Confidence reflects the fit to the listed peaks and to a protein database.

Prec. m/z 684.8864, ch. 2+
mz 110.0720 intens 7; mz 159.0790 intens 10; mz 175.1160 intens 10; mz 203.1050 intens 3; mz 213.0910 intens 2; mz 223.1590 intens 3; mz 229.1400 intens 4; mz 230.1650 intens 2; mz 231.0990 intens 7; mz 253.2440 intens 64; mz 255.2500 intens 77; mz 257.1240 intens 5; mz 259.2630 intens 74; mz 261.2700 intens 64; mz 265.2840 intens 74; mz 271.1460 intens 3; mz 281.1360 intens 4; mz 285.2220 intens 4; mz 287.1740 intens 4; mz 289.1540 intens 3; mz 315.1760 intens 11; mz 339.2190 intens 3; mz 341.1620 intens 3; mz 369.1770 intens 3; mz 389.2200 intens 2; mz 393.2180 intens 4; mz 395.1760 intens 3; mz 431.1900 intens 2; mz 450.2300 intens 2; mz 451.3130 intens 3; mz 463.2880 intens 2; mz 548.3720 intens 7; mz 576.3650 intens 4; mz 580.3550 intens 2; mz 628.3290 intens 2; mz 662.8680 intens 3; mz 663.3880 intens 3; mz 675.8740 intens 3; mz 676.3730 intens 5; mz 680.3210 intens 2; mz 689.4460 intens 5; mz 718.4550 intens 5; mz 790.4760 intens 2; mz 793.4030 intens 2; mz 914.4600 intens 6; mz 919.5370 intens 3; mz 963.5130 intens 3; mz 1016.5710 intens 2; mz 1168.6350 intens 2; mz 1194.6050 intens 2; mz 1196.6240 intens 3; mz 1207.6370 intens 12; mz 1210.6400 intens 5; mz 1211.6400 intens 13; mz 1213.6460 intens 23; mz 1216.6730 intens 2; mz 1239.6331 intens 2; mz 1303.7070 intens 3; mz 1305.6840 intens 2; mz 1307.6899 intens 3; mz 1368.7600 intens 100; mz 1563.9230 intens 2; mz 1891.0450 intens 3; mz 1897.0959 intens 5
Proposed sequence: (tmtpro)-TGLLTETSSR
Confidence: 90%
Modified residues: a TMTpro tag on the N-terminus
Theoretical neutral mass: 1367.7581 Da
Explained intensity: 22%
Bond coverage: 6 of 9
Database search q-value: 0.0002
Order not shown by the fragments: T5-E6, T7-S9
Matched peaks:
* 175.1160 = y1
* 281.1360 = y5-H2O 2+
* 450.2300 = y4
* 463.2880 = b2
* 548.3720 = a3
* 576.3650 = b3
* 675.8740 = precursor-H2O 2+
* 676.3730 = precursor-NH3 2+
* 680.3210 = y6
* 689.4460 = b4
* 793.4030 = y7
* 919.5370 = b6
* 963.5130 = y9
* 1368.7600 = precursor

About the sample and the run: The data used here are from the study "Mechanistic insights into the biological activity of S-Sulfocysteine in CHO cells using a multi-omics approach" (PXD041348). Material from Cricetulus griseus was analysed. Conditions of this sample: run type: fraction series; strain: CHO-K1 GS; material: cells; extract: tryptic peptides, high pH reversed-phase fraction; fraction: fraction 2. The peptides come from proteins digested with trypsin. Instrument | timsTOF Pro.